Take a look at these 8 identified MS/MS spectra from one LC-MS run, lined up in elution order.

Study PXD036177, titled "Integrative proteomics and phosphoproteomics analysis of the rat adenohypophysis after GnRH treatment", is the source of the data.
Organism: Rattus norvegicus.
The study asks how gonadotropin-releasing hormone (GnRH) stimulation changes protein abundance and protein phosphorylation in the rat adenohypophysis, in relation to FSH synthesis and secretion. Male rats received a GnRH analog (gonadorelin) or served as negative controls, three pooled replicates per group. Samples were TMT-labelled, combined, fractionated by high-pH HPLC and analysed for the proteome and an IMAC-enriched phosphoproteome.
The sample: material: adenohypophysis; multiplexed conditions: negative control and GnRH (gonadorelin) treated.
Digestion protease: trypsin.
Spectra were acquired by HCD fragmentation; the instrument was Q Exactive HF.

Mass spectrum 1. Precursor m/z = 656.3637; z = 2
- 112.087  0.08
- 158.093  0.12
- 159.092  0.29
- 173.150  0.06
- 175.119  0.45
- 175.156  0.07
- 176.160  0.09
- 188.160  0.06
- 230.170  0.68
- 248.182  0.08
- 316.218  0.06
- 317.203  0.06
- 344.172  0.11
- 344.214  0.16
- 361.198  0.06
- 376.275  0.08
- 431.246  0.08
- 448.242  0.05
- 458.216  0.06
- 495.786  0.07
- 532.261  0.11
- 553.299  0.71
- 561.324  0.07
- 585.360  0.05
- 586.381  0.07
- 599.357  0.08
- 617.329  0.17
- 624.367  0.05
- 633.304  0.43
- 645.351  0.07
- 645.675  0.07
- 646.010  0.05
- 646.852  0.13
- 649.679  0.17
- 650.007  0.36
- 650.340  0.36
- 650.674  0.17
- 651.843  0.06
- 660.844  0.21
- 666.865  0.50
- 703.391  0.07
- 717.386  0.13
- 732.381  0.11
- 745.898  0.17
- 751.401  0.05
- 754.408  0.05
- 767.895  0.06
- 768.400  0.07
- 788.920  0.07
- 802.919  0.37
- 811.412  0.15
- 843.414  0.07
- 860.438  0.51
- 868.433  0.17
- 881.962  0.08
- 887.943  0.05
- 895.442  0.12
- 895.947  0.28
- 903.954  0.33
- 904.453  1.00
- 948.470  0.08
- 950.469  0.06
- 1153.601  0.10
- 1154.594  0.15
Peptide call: [TMT6plex]-SMLC[Carbamidomethyl]SQK[TMT6plex] (90%)
Ion assignments:
- tag ion, 230.17
- b1, 317.20
- y1, 376.28
- b2, 448.24
- b3, 561.32
- y4, 751.40
Likely interfering peptide: [TMT6plex]-NSSDK[TMT6plex]DQSLGNWR (3+), giving y1 175.12, y2 361.20, b2 431.25, y4 532.26, b4 633.30, y6 732.38, y7 860.44

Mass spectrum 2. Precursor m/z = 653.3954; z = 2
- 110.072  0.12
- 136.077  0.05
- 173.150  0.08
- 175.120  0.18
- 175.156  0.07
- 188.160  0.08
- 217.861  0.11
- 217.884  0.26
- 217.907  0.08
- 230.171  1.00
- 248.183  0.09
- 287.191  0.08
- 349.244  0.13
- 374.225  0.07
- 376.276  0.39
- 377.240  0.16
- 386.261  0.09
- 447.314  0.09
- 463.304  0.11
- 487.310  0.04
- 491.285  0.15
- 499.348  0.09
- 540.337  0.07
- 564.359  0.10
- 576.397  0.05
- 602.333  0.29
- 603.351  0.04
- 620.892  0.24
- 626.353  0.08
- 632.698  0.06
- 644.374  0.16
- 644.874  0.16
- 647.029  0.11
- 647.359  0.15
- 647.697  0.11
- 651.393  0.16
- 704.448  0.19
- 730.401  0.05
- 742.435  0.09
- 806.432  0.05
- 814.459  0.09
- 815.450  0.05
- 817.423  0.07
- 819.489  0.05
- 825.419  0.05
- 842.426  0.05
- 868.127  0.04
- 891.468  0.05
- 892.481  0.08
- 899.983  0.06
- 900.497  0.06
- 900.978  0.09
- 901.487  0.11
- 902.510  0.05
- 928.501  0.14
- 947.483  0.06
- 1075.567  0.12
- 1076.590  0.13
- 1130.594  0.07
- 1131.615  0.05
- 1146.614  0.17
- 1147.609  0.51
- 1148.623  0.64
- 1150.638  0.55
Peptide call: [TMT6plex]-GSLDQSLK[TMT6plex] (99%)
Ion assignments:
- tag ion, 230.17
- b1, 287.19
- b2, 374.23
- y1, 376.28
- b3, 487.31
- y3, 576.40
- b4, 602.33
- p-17(2+), 644.87
- y4, 704.45
- b5, 730.40
- b6, 817.42
- y5, 819.49

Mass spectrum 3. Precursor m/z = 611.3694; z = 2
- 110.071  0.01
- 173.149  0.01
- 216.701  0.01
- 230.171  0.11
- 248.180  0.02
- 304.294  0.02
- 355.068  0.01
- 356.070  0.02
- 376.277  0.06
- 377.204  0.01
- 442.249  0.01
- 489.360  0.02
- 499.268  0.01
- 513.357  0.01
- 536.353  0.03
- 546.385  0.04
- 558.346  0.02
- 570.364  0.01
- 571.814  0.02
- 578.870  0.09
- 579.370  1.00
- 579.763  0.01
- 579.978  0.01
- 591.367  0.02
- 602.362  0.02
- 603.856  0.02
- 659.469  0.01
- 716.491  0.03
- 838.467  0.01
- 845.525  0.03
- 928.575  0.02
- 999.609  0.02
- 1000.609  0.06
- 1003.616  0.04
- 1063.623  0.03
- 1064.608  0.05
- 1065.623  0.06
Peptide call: [TMT6plex]-M[Oxidation]EGIGLK[TMT6plex] (90%)
Ion assignments:
- tag ion, 230.17
- y1, 376.28
- b1, 377.20
- b2-64, 442.25
- y2, 489.36
- y3, 546.39
- p-64(2+), 579.37
- p-18(2+), 602.36
- y4, 659.47
- y5, 716.49
- y6, 845.53

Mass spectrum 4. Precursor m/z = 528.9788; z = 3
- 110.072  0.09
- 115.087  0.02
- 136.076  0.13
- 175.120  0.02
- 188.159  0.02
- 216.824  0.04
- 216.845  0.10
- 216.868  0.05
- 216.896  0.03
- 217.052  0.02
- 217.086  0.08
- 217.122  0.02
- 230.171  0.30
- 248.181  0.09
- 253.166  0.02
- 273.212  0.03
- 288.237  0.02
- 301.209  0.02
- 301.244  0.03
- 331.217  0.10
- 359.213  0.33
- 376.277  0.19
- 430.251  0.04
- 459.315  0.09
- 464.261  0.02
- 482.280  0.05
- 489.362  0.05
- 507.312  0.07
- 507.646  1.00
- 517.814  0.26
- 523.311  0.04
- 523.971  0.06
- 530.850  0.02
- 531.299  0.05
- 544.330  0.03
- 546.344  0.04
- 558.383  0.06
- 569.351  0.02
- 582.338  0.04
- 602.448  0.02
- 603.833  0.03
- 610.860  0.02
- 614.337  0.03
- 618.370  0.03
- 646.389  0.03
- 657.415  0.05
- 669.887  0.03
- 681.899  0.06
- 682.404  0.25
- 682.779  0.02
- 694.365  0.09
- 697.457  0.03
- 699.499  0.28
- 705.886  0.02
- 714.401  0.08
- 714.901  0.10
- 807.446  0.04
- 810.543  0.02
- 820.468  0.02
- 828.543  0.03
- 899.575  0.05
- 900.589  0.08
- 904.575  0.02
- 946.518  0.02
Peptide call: [TMT6plex]-AETYLRVM[Oxidation]K[TMT6plex] (90%)
Ion assignments:
- imm. Y, 136.08
- tag ion, 230.17
- a1, 273.21
- b1, 301.21
- y1, 376.28
- b2, 430.25
- y2-64, 459.32
- b6(2+), 482.28
- p-64(3+), 507.65
- y2, 523.31
- b3, 531.30
- y3-64, 558.38
- b4, 694.37
- b5, 807.45
- b6-17, 946.52

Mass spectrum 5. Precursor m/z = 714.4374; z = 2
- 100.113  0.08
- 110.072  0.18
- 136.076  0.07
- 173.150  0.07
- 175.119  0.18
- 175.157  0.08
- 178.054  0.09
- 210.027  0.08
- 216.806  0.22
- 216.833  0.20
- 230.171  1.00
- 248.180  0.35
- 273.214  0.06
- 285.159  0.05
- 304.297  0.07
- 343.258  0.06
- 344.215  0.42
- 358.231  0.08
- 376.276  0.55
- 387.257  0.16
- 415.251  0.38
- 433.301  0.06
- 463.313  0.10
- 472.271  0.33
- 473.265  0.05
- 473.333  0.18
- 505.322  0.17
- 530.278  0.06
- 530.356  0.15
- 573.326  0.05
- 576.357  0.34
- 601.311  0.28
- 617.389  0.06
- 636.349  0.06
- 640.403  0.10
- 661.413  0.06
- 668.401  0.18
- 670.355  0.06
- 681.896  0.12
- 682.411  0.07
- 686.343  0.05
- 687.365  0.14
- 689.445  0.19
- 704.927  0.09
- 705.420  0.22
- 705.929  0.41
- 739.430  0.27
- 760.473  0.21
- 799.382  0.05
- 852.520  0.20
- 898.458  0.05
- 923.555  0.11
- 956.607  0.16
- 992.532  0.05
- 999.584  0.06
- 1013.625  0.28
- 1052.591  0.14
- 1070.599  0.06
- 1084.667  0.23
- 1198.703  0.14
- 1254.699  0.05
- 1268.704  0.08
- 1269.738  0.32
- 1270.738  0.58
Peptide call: [TMT6plex]-NAGPVAIAEK[TMT6plex] (99%)
Ion assignments:
- tag ion, 230.17
- b1, 344.22
- y1, 376.28
- a2, 387.26
- b2, 415.25
- b3, 472.27
- y2, 505.32
- y3, 576.36
- a5, 640.40
- b5, 668.40
- y4, 689.45
- p-18(2+), 705.42
- p-17(2+), 705.93
- b6, 739.43
- y5, 760.47
- b7, 852.52
- b8, 923.56
- y7, 956.61
- y8, 1013.63
- b9, 1052.59
- y9, 1084.67

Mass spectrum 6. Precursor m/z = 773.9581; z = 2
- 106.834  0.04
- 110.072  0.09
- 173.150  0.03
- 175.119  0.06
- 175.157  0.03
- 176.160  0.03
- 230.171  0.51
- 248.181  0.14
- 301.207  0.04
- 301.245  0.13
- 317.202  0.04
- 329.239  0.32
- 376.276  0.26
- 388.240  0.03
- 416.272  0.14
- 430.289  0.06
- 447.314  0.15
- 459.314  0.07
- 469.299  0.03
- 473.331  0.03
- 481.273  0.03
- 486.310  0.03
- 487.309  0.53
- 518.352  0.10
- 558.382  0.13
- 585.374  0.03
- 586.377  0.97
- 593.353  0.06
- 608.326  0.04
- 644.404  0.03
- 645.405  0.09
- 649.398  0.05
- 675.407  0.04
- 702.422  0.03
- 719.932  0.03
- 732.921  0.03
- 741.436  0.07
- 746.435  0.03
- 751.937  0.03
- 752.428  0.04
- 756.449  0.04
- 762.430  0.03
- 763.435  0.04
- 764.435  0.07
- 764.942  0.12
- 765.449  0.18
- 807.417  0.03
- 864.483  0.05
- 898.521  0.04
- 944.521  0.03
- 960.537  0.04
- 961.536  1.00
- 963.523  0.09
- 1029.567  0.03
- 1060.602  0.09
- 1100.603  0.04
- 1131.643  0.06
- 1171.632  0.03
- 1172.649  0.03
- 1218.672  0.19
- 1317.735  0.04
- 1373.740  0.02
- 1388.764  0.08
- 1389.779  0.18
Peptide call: [TMT6plex]-VSAVPTNMAAK[TMT6plex] (99%)
Ion assignments:
- tag ion, 230.17
- a1, 301.25
- b1, 329.24
- y1, 376.28
- b2, 416.27
- y2-17, 430.29
- y2, 447.31
- a3, 459.31
- b3-18, 469.30
- y7(2+), 481.27
- b3, 487.31
- y3, 518.35
- a4, 558.38
- b4, 586.38
- y4, 649.40
- y5, 763.44
- p-17(2+), 765.45
- y6, 864.48
- b7, 898.52
- y7, 961.54
- b8, 1029.57
- y8, 1060.60
- b9, 1100.60
- y9, 1131.64
- b10, 1171.63
- y10, 1218.67

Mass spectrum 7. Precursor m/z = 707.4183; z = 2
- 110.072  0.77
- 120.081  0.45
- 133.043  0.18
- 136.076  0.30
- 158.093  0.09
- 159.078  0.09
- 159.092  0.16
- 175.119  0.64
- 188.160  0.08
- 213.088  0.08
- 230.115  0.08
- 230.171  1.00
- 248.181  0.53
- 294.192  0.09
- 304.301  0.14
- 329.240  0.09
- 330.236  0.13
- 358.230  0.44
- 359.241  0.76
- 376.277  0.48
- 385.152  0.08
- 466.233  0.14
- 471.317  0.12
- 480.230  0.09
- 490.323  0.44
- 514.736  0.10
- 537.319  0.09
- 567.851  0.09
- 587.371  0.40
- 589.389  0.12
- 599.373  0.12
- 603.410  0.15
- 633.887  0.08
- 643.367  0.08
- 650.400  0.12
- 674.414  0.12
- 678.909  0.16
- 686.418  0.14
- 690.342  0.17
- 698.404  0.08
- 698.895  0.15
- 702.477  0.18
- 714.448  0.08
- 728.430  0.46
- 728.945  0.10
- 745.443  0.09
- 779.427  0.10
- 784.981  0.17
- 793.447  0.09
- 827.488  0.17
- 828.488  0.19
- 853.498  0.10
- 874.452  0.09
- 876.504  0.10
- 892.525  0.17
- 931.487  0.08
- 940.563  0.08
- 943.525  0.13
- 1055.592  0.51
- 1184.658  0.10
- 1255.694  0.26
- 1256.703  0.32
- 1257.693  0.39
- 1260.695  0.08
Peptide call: [TMT6plex]-QLQEVLDIAR (99%)
Ion assignments:
- y1-17, 158.09
- y1, 175.12
- tag ion, 230.17
- a1, 330.24
- b1, 358.23
- y3, 359.24
- b2, 471.32
- b3, 599.37
- y6, 686.42
- p-18(2+), 698.40
- p-17(2+), 698.90
- b5, 827.49
- b6, 940.56
- y8, 943.53
- b7, 1055.59

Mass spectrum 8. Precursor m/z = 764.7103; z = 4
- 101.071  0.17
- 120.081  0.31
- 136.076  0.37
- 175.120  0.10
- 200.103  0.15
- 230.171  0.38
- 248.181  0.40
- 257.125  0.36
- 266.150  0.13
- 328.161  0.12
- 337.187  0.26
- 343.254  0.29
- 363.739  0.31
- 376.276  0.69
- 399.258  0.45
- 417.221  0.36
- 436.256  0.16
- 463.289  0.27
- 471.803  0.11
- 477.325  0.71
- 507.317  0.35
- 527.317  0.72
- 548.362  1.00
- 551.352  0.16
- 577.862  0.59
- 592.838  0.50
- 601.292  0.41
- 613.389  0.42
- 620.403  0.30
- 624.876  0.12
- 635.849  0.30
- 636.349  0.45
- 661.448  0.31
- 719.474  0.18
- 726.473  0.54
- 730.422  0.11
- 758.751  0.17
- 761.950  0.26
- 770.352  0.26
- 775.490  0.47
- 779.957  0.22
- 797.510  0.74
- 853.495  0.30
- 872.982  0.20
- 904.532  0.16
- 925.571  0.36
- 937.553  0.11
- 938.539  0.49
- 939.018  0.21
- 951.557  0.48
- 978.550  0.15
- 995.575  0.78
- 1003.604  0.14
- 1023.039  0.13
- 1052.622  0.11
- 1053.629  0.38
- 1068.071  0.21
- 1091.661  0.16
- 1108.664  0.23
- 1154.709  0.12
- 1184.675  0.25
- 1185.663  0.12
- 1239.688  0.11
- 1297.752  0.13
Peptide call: [TMT6plex]-HLAPPGLHPVPGGVFPVPPAAVVLMK[TMT6plex] (90%)
Ion assignments:
- imm. F, 120.08
- tag ion, 230.17
- internal APP, 266.15
- internal PPAA, 337.19
- y1, 376.28
- internal PPAAV, 436.26
- y2, 507.32
- b3, 551.35
- y9(2+), 577.86
- y3, 620.40
- b10(2+), 624.88
- y4, 719.47
- b13(2+), 730.42
- b14(2+), 779.96
- b15(2+), 853.50
- y16(2+), 904.53
- b17(2+), 951.56
- b8, 1052.62
- y9, 1154.71
Likely interfering peptide: [TMT6plex]-VVGQLAQQMIGYNLATK[TMT6plex] (3+), giving y2 477.33, y3 548.36, b4 613.39, y4 661.45, b5 726.47, y5 775.49, b6 797.51, b7 925.57, y7 995.58, b8 1053.63, y8 1108.66, b9 1184.68, b10 1297.75